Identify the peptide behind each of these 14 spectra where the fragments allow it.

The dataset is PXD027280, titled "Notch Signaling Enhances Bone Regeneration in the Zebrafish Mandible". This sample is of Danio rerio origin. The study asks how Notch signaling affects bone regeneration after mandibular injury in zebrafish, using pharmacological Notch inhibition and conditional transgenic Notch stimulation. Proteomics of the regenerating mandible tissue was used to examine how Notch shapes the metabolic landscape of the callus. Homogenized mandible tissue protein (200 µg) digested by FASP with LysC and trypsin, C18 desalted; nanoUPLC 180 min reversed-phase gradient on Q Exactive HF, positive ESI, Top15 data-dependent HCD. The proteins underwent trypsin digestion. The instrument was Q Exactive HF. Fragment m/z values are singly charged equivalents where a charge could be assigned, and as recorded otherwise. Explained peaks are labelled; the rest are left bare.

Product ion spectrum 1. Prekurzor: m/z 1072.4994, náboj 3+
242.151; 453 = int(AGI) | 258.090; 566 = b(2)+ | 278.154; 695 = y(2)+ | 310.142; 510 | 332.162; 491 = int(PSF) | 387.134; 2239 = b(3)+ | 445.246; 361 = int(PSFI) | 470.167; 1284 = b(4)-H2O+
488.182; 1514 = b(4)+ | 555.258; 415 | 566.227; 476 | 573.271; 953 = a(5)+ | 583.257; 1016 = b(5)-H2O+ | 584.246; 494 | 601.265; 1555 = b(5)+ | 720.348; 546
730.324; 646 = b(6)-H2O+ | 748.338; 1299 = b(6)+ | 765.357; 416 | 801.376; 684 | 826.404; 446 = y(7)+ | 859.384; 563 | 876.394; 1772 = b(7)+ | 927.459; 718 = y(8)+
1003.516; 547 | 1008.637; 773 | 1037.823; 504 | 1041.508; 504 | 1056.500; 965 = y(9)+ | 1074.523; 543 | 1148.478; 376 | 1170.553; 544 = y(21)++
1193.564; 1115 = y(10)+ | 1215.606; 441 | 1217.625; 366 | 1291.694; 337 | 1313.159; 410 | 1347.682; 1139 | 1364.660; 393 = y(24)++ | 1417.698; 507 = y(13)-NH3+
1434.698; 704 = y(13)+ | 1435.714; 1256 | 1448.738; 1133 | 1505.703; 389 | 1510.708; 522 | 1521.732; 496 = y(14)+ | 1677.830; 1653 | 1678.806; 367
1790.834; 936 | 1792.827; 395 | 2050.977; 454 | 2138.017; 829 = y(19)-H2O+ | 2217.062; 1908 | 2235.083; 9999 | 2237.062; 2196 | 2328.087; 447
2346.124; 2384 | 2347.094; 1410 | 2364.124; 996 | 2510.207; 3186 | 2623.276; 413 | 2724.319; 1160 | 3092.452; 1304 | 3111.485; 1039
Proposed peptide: C[Carbamidomethyl]PETLFQPSFIGM[Carbamidomethyl]ESAGIHETAYNSIMK (less likely); C[Carbamidomethyl]PETLFQPSFIGME[Carbamidomethyl]SAGIHETAYNSIMK (less likely)
Measured neutral mass: 3214.476 Da

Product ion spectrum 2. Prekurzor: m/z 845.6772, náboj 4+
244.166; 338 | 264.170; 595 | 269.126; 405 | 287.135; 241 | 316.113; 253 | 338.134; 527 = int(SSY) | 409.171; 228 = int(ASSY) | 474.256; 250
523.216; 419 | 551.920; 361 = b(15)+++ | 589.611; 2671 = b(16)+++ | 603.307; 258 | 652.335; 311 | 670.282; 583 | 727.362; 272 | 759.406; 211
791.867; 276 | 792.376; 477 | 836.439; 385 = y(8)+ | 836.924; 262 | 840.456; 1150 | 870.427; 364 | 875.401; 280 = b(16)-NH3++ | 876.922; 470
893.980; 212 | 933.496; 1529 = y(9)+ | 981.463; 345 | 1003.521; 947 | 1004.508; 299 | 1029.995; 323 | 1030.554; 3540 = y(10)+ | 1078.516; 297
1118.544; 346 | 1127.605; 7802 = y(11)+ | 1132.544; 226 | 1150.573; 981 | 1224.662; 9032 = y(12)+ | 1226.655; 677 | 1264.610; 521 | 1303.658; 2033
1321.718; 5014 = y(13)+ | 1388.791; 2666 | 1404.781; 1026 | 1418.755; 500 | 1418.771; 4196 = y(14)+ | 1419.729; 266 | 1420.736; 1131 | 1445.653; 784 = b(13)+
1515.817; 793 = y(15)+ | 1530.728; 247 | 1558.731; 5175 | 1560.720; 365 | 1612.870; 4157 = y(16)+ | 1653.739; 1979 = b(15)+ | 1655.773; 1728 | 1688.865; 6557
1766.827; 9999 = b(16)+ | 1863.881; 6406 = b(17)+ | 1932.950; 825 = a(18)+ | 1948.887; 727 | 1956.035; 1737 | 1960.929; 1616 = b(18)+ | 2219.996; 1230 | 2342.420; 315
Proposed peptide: AHPAASSYYEDRPHAIPPPPPPPPLSSSSLSR isolated at M+1 (highly likely)
Taxon: Danio rerio | Measured neutral mass: 3378.680 Da (M+1 peak) | Order not fixed by the main ion series: A1-P13, H14-A15, L25-R32

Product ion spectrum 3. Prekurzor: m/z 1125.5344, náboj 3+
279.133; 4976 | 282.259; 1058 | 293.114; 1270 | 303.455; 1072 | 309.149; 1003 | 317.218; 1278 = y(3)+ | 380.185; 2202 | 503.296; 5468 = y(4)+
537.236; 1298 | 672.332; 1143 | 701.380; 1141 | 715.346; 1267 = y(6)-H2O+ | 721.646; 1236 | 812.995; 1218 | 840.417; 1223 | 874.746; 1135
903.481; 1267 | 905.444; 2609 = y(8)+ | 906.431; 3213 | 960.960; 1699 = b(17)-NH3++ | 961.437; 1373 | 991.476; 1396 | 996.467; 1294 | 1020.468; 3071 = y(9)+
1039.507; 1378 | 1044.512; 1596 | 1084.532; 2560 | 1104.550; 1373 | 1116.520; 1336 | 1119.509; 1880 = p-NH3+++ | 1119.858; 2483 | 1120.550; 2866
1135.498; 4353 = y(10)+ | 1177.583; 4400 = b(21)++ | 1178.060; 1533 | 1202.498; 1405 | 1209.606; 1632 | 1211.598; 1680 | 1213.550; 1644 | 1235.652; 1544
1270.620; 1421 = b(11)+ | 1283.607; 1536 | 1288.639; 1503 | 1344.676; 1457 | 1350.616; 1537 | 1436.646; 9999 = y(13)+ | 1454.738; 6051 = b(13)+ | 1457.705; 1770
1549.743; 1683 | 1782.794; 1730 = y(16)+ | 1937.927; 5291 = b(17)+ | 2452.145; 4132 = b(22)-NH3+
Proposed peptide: NLAEILSDREEIAHSMQSTLDDATDDWGIK isolated at M+1 (highly likely)
Taxon: Danio rerio | Measured neutral mass: 3373.581 Da (M+1 peak) | Order not fixed by the main ion series: N1-E11, I12-A13, S15-Q17, S18-L20, A23-D26, G28-K30

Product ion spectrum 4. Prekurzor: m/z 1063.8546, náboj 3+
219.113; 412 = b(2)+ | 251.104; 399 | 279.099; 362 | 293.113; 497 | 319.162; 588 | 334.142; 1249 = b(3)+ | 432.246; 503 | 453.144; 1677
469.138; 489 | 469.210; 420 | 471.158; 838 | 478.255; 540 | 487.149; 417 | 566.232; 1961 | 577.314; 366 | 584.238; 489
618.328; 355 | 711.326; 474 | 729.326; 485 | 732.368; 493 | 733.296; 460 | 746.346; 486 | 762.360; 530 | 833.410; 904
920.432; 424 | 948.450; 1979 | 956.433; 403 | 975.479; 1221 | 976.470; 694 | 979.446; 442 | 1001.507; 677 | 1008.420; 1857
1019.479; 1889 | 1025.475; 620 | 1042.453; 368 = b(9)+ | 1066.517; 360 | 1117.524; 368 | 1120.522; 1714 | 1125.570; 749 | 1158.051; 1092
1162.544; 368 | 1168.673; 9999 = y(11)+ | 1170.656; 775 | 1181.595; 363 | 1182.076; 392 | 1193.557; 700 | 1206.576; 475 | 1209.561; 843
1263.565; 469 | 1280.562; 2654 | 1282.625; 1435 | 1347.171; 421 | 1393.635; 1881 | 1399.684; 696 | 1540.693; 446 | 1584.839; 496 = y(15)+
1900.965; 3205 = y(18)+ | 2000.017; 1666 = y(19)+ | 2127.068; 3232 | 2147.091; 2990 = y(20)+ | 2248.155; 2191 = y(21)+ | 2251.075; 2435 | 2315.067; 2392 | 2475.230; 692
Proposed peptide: FADYESDLTFVGC[Carbamidomethyl]VGMLDPPRTEVAASIK isolated at M+1 (highly likely)
Taxon: Danio rerio | Measured neutral mass: 3188.542 Da (M+1 peak) | Order not fixed by the main ion series: F1-A2, Y4-L8, G12-V14, G15-D18, P19-K29

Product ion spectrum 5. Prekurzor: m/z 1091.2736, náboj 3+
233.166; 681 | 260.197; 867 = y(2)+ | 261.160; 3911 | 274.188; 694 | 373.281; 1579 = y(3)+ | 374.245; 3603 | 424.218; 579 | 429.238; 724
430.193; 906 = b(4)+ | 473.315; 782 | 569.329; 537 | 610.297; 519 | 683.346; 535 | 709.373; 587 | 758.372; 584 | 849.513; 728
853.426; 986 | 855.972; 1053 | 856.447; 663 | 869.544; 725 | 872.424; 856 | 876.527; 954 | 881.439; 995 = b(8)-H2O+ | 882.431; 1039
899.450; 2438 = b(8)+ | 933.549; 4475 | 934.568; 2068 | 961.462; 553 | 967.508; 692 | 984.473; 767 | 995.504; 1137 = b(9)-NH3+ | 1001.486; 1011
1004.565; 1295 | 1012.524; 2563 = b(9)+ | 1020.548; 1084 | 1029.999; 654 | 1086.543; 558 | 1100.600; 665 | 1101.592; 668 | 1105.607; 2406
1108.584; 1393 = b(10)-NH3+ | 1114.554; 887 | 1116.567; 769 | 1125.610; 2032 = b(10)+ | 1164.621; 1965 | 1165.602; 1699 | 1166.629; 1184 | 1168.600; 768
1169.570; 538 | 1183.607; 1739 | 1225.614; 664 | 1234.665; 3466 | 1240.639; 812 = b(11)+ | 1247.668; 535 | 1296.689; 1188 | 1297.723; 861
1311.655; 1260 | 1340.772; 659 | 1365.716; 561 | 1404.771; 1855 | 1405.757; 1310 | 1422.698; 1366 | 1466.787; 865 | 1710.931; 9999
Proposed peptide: SENVQDLLLLDVTPLSLGIETAGGVM[Oxidation]TILIK isolated at M+3 (about even)
Measured neutral mass: 3270.799 Da (M+3 peak)

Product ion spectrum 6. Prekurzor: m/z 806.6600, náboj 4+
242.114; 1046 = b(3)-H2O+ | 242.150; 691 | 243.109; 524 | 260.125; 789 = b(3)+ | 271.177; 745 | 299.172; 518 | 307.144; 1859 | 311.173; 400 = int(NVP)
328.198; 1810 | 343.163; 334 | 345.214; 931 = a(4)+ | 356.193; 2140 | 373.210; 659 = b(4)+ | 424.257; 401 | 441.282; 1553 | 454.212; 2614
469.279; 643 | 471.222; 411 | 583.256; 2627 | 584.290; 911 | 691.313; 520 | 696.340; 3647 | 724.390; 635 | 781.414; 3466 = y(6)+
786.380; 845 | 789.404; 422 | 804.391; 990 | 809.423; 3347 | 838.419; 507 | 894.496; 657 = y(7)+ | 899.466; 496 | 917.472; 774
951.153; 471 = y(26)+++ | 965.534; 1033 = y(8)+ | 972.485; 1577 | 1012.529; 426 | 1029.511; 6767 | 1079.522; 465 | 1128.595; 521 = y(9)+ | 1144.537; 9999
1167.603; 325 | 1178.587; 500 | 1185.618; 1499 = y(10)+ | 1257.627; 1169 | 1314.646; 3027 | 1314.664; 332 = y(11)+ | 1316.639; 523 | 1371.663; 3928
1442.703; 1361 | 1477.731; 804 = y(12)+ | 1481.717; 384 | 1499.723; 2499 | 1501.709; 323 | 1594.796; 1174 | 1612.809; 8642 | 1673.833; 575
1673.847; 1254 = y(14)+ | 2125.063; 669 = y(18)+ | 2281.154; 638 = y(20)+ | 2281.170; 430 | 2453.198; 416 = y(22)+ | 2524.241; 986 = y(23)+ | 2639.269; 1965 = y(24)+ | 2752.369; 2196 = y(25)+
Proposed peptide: TTGIVLDAGDGVTHNVPVYEGYALPH[Carbamidomethyl]AIMR (about even); TTGIVLDAGDGVTHNVPVYEGYALPHAIM[Carbamidomethyl]R (less likely)
Measured neutral mass: 3222.611 Da

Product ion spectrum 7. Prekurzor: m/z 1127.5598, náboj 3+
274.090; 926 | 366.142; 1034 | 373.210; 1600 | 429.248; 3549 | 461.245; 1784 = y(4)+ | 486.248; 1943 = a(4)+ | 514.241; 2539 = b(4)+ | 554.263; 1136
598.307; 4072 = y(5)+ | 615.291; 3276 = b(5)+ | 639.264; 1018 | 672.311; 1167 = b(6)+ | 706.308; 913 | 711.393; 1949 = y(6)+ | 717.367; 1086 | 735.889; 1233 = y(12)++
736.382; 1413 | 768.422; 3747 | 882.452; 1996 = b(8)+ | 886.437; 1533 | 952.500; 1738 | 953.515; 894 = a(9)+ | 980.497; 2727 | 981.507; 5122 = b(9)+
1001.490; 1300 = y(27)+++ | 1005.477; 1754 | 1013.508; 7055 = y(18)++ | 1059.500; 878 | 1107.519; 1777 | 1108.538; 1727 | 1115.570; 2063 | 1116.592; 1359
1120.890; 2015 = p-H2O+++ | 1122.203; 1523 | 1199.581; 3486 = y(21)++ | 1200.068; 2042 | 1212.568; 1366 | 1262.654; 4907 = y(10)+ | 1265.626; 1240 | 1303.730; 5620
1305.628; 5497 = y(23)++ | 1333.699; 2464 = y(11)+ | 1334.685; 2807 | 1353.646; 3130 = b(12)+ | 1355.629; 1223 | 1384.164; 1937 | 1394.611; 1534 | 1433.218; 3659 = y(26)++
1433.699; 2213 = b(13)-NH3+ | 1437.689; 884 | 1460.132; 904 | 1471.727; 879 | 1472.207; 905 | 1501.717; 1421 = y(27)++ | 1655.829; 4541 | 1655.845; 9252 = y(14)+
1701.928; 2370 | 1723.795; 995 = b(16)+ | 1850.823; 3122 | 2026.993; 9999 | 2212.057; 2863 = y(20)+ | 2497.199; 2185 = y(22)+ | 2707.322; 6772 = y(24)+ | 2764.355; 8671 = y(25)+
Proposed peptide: VNYHTGPIVWGEPGTN[Deamidated]GQHAFYQLIHQGTR isolated at M+2 (highly likely); VNYHTGPIVWGEPGTNGQHAFYQ[Deamidated]LIHQGTR isolated at M+2 (less likely)
Measured neutral mass: 3379.658 Da (M+2 peak) | Order not fixed by the main ion series: V1-Y3, G11-E12, P13-N16, G17-Q18, F21-L24, Q27-R30

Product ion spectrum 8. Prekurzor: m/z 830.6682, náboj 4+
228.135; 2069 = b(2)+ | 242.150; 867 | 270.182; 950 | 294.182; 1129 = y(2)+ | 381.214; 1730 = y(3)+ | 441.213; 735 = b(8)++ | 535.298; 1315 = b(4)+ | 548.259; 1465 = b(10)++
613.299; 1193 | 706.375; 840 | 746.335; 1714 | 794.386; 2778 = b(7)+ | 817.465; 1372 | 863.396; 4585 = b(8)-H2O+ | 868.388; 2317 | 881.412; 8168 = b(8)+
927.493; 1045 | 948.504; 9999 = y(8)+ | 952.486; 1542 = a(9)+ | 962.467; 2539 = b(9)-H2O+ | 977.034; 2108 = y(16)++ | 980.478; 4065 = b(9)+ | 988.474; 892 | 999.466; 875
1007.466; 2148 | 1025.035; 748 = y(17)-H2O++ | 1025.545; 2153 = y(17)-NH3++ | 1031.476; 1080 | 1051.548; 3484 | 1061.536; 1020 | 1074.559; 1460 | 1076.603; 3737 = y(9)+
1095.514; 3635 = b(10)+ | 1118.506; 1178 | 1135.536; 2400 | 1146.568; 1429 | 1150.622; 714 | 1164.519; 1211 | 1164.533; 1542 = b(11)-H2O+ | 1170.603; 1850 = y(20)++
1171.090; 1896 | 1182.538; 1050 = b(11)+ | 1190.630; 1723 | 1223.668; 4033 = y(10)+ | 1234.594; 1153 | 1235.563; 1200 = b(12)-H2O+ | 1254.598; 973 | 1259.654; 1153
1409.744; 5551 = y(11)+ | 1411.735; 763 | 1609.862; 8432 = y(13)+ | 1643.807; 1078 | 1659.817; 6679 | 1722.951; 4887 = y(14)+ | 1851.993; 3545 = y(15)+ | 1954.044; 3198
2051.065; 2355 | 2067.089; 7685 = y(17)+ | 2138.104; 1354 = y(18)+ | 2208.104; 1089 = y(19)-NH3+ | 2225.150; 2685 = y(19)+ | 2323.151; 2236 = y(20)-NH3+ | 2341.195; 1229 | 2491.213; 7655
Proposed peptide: NIIH[Carbamidomethyl]GSDSVDSANTEISLWFKPEELVSFK (about even); NIIHGSD[Carbamidomethyl]SVDSANTEISLWFKPEELVSFK (less likely)
Measured neutral mass: 3318.644 Da

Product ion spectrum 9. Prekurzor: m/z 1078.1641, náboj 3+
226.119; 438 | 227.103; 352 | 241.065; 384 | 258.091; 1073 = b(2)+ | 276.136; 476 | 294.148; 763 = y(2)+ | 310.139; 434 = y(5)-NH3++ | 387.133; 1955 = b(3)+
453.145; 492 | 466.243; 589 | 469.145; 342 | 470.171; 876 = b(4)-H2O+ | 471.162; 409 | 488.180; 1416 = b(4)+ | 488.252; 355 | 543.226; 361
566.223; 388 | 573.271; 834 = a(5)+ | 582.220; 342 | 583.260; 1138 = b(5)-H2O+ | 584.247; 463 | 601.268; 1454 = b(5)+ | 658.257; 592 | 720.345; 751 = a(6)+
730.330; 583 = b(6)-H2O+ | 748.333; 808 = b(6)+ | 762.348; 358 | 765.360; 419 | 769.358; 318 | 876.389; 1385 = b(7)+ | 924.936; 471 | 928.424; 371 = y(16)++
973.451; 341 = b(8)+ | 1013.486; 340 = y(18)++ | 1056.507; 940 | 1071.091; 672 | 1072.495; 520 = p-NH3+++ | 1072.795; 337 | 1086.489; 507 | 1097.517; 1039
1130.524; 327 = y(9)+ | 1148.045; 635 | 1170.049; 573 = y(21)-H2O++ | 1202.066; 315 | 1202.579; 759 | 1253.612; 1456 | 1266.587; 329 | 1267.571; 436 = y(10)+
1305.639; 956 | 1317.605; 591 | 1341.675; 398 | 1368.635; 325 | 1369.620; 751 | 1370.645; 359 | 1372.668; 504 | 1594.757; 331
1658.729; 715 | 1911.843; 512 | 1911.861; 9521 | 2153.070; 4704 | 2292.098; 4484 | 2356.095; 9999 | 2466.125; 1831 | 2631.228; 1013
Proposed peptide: C[Carbamidomethyl]PETLFQPSFIGMESAGIHETTYNS[Formyl]IM[Oxidation]K (less likely); C[Carbamidomethyl]PETLFQPSFIGMESAGIHET[Formyl]TYNSIM[Oxidation]K (less likely); C[Carbamidomethyl]PETLFQPSFIGMESAGIHETT[Formyl]YNSIM[Oxidation]K (less likely)
Measured neutral mass: 3231.470 Da

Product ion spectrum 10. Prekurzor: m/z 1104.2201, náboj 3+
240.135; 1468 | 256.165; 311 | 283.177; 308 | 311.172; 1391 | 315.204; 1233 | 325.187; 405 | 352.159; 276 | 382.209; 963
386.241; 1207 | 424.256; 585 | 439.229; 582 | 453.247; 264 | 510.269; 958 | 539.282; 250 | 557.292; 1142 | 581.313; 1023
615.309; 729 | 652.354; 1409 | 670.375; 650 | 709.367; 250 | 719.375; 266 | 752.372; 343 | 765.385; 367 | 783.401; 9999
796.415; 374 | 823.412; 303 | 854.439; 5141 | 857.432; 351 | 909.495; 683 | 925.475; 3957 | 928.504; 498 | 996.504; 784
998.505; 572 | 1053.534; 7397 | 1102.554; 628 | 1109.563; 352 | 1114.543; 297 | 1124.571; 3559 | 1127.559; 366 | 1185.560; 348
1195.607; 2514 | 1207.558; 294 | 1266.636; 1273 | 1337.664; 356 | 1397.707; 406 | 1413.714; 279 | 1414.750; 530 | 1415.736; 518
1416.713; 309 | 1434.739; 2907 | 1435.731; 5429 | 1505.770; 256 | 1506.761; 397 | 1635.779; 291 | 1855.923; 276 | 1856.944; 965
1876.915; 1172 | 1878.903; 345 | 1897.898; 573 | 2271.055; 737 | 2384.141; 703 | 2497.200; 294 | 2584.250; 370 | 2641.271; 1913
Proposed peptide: not identified
Measured neutral mass: 3309.638 Da

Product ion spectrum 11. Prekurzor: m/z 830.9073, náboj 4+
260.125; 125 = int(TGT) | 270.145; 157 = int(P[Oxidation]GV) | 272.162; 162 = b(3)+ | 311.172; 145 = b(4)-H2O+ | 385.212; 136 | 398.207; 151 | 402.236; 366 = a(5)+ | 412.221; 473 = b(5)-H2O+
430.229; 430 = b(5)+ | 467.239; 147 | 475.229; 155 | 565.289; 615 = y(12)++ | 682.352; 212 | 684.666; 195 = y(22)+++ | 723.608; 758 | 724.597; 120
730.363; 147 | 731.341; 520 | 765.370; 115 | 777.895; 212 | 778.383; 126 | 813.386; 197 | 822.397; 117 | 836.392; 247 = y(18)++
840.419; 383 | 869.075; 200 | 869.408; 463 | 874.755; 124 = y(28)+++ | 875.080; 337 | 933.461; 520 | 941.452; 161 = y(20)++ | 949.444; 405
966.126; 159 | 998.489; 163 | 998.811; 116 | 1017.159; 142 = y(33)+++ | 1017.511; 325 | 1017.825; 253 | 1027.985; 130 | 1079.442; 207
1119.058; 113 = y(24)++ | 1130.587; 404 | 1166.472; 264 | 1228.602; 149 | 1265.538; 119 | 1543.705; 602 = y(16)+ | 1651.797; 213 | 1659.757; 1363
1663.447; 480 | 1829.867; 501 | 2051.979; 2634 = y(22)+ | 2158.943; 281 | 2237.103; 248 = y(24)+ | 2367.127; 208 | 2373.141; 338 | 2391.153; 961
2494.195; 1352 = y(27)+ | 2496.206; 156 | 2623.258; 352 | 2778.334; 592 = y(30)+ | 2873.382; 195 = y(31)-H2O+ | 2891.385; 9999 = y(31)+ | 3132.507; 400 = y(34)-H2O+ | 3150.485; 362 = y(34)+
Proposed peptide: GLTGTP[Oxidation]GVQGAEGKP[Oxidation]GPLGAP[Oxidation]GEDGRP[Oxidation]GPAGSTGTR (less likely)
Measured neutral mass: 3319.600 Da

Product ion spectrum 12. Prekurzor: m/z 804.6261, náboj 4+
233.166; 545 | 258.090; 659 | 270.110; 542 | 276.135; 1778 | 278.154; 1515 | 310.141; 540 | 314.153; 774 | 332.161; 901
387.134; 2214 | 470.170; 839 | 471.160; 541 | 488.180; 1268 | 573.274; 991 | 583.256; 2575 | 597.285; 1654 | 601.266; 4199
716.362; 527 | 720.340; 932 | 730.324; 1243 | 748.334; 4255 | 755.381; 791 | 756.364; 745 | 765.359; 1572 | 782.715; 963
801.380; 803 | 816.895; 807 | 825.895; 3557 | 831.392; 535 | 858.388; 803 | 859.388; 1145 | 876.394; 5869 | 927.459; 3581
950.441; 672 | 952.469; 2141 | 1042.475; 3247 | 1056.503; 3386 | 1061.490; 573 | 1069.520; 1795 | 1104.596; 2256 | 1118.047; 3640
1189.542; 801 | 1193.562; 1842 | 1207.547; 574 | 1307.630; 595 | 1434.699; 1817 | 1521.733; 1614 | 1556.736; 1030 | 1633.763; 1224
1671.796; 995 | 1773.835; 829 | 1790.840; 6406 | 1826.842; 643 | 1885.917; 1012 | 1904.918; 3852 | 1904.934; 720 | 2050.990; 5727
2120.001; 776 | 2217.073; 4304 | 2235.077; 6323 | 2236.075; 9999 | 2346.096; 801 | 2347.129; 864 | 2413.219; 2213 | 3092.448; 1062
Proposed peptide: not identified
Measured neutral mass: 3214.475 Da

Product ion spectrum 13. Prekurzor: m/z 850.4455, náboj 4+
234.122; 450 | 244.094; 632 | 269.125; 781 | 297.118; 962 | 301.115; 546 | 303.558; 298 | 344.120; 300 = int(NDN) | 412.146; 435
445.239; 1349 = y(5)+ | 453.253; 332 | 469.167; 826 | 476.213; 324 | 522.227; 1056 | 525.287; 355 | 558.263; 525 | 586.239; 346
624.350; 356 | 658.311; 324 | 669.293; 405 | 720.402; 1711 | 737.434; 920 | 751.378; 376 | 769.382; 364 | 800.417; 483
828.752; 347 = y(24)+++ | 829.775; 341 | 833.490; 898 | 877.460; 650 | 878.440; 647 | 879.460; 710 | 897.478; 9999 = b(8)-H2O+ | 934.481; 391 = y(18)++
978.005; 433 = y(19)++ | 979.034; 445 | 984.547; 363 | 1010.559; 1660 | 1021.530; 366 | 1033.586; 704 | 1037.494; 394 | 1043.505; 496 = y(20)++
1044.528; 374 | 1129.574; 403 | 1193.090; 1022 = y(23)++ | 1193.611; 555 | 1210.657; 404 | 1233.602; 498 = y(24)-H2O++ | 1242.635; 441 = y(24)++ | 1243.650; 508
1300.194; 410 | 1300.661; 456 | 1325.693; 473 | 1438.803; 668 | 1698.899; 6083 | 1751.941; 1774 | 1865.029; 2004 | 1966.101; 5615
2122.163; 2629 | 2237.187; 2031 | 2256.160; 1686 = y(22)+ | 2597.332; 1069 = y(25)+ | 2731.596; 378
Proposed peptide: VINDNFVIVEGLMSTVH[Carbamidomethyl]AITATQKTVDGPSGK (less likely); VINDNFVIVEGLMSTVHAITATQK[Carbamidomethyl]TVDGPSGK (less likely)
Measured neutral mass: 3397.753 Da

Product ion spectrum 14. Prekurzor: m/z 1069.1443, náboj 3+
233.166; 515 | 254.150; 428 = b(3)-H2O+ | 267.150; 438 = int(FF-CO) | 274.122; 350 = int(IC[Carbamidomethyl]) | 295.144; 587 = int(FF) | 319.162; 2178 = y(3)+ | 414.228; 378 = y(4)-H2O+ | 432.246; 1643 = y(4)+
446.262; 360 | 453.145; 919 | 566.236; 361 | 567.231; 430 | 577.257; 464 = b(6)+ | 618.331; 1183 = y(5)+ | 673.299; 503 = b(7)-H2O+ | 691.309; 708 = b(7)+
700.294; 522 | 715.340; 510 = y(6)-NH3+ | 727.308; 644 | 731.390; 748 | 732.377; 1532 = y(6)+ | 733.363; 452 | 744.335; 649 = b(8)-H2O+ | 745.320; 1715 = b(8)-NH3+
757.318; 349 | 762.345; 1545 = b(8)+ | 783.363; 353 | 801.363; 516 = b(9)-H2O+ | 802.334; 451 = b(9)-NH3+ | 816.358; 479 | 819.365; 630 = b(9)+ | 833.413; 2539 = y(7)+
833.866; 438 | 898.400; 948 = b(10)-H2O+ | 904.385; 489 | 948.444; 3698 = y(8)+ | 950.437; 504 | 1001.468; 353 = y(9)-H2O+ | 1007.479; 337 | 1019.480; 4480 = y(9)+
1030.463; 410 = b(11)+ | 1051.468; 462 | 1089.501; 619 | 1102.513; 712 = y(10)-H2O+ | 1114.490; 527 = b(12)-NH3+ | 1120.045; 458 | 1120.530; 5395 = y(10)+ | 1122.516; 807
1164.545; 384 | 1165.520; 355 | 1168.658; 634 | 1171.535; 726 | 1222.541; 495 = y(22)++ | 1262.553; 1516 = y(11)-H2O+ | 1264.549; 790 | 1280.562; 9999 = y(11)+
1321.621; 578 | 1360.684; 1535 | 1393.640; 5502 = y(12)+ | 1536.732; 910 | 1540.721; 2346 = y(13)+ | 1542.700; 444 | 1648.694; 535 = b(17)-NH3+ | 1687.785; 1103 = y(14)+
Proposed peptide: GTLSM[Oxidation]ANAGPNTN[Deamidated]GSQFFIC[Carbamidomethyl]TADTNWLDGK (highly likely)
Taxon: Danio rerio | Measured neutral mass: 3204.411 Da | Order not fixed by the main ion series: G1-A6, P10-N11, T12-Q16, D28-K30